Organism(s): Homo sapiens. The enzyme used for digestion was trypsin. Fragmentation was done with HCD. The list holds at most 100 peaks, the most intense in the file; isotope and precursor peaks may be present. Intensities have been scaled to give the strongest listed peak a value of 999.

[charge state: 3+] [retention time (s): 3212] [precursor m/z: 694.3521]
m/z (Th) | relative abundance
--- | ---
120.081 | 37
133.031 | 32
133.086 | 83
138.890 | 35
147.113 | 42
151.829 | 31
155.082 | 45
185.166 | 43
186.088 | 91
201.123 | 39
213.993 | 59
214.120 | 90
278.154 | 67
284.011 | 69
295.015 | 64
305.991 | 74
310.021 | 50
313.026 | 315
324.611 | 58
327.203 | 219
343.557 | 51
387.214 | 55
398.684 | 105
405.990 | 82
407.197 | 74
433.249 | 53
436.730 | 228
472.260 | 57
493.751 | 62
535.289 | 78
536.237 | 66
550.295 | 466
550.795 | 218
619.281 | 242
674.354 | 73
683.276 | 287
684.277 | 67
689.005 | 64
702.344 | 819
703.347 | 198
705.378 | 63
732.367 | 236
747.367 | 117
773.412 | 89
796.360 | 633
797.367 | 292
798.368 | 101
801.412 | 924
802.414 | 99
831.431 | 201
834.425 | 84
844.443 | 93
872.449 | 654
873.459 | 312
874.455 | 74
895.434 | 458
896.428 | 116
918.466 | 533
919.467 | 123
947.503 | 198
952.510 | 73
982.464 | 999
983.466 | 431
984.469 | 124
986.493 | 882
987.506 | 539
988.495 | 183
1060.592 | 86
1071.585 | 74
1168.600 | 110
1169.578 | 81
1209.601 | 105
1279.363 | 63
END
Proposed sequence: SRLDTEVANLSVIM[Oxidation]EEMK [99%]
Bonds covered: 13 of 17
Protein: Collectin-12 (COLEC12, Q5KU26)
Stretches of unproven order: S1-D4, T5-E6
Labelled peaks: y(1) +K 147.11, y(2) +M 278.15, y(3) +E 407.20, y(4) +E 536.24, y(5) +M[Oxidation] 683.28, y(6) +I 796.36, y(6)^2 398.68, y(7) +V 895.43, y(8) +S 982.46, y(10) +NL 1209.60, b(4) 472.26, b(6) +TE 702.34, b(7) +V 801.41, b(8) +A 872.45, b(8)^2 436.73, b(9) +N 986.49, b(9)^2 493.75, b(10)^2 +L 550.30, b(14)^2 773.41, y(5)-64 619.28, y(7)-64 831.43, y(8)-64 918.47, y(17)-18^2 988.50, b(11)-18 1168.60, b(11)-17 1169.58, a(6) 674.35, int(AN) 186.09, int(LS) 201.12, b(10)^2+i 550.80, y(5)+i 684.28, b(6)+i 703.35, y(6)+i 797.37, y(6)+2i 798.37, b(7)+i 802.41, b(8)+i 873.46, b(8)+2i 874.46, y(8)-64+i 919.47, y(8)+i 983.47, y(8)+2i 984.47